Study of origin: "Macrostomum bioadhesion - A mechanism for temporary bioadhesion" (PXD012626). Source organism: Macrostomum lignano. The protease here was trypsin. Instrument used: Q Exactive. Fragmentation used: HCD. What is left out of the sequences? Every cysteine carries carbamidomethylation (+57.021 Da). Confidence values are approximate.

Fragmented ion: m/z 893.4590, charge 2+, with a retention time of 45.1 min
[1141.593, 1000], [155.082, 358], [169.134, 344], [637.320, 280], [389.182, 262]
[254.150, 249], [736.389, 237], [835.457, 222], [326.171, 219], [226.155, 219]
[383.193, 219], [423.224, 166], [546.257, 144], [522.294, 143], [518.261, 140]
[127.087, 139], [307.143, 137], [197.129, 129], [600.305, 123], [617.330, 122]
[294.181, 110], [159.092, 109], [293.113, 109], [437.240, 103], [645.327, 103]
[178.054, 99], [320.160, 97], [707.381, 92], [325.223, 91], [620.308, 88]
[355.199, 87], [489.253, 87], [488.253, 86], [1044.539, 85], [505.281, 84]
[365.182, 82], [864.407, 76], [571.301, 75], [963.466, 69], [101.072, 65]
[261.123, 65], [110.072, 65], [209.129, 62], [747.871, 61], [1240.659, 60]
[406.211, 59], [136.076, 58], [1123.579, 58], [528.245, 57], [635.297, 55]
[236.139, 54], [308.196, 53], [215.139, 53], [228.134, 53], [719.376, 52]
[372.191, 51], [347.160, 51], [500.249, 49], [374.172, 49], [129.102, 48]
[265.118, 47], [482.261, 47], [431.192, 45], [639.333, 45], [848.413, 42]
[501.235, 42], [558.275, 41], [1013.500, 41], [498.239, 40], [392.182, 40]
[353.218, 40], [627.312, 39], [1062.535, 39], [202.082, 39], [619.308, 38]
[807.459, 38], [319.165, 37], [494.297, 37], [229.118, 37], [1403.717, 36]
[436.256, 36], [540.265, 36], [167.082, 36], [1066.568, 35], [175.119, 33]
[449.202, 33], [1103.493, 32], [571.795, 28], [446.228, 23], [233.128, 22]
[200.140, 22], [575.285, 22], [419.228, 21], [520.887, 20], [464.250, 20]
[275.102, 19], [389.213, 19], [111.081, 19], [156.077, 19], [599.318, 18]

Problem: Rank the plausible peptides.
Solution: GPVEYVPPVEVDVVCK
Assignment confidence: 99%

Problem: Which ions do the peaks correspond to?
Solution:
- a2, 127.087
- y1-H2O, 129.102
- Y immonium, 136.076
- b2, 155.082
- int(PV-CO), 169.134
- int(PV), 197.129
- a3, 226.155
- int(VE), 229.118
- b3-H2O, 236.139
- b3, 254.150
- int(EY-CO), 265.118
- int(EY-H2O), 275.102
- int(EY), 293.113
- int(VPP), 294.181
- y2, 307.143
- int(PVE), 326.171
- a4, 355.199
- b4-H2O, 365.182
- int(VEY-H2O), 374.172
- b4, 383.193
- y3-NH3, 389.182
- int(VEY), 392.182
- y3, 406.211
- int(PPVE), 423.224
- y4-NH3, 488.253
- y4, 505.281
- a5, 518.261
- int(PPVEV), 522.294
- b5-H2O, 528.245
- int(PVEVD), 540.265
- b5, 546.257
- y10^2+, 571.301
- a6, 617.330
- y5, 620.308
- b6-H2O, 627.312
- int(PPVEVD), 637.320
- int(PVEVDV), 639.333
- b6, 645.327
- y6, 719.376
- y7, 848.413
- y9, 1044.539
- y10-H2O, 1123.579
- y10, 1141.593
- y11, 1240.659
- y12, 1403.717